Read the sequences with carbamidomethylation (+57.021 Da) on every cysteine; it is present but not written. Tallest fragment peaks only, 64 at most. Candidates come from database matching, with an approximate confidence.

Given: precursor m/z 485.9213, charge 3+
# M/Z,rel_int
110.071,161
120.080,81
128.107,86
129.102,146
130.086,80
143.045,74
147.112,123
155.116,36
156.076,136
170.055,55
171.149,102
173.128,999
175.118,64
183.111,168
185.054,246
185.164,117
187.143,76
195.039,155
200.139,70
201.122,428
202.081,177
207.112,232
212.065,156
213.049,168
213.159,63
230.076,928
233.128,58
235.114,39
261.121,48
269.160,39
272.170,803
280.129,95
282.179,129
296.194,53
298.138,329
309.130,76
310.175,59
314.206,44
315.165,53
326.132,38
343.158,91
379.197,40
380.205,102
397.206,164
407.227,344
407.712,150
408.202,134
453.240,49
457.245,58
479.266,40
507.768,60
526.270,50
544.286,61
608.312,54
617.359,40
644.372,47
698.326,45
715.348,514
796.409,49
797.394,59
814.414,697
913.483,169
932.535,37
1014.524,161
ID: DNIVTVVGNHPYK
Estimated probability: 99%
Mods: none | Elemental formula: C65H102N18O20 | Explained intensity: 65% | Cleavages seen: 10 of 12 | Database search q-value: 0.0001 | Residues the ladder does not order: D1-N2, G8-N9
Fragment matches:
ion	m/z
imm(H)	110.071
y1-18	129.102
y1-17	130.086
y1	147.112
int(VT-28)	173.128
int(VT-18)	183.111
int(IV-28)	185.164
int(VT)	201.122
a2	202.081
b2-18	212.065
b2-17	213.049
int(IV)	213.159
b2	230.076
int(PY-28)	233.128
int(PY)	261.121
int(IVT-18)	296.194
int(GNH)	309.130
y2	310.175
int(IVT)	314.206
a3	315.165
b3-17	326.132
b3	343.158
y3	407.227
y7(2+)	407.712
y8(2+)	457.245
y9(2+)	507.768
y4-18	526.270
y4	544.286
y6-17	698.326
y6	715.348
y7-17	797.394
y7	814.414
y8	913.483
y9	1014.524

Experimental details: Enzyme used for proteolysis: trypsin. How were the spectra acquired? On Orbitrap Exploris 480, using HCD.